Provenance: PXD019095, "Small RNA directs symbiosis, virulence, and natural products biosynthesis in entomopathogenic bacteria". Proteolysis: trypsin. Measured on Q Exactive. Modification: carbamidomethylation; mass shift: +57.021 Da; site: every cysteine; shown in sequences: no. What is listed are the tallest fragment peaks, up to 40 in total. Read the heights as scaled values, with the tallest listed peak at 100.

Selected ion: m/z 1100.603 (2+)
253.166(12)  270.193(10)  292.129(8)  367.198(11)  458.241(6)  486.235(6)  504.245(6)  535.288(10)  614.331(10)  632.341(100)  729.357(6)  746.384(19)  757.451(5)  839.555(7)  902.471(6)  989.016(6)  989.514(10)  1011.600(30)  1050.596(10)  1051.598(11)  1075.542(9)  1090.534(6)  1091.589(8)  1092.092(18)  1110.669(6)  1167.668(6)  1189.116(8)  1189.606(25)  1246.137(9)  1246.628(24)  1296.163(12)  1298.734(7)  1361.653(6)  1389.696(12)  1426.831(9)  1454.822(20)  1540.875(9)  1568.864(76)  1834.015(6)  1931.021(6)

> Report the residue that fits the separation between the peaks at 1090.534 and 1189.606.
A gap of 99.072 fits valine (V), residue mass 99.068.

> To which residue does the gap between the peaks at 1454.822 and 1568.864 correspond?
The observed gap, 114.042, agrees with the residue mass of asparagine (N), 114.043.

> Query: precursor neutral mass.
2199.191 Da = 2 × (m/z − 1.00728).

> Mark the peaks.
b(2)-17 253.166 | b(2) 270.193 | internal AGY 292.129 | y(3) 367.198 | internal PPAGY 486.235 | y(5) 535.288 | y(6) 632.341 | y(7)-17 729.357 | y(7) 746.384 | b(7) 839.555 | y(9) 902.471 | b(9) 1011.600 | y(11) 1090.534 | p-18^2 1091.589 | p-17^2 1092.092 | b(10) 1110.669 | y(12) 1189.606 | b(12) 1298.734 | y(14) 1361.653 | a(14) 1426.831 | b(14) 1454.822 | a(15) 1540.875 | b(15) 1568.864 | b(18) 1834.015 | y(19) 1931.021

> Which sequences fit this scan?
  IRPLVFIGDVGMGVNPPAGYK | 99%

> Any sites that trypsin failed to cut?
No, none.

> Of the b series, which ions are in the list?
b2, b7, b9, b10, b12, b14, b15 and b18.

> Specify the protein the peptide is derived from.
Branched-chain-amino-acid aminotransferase (ilvE, A0A6L9JM50), residues 96 to 116.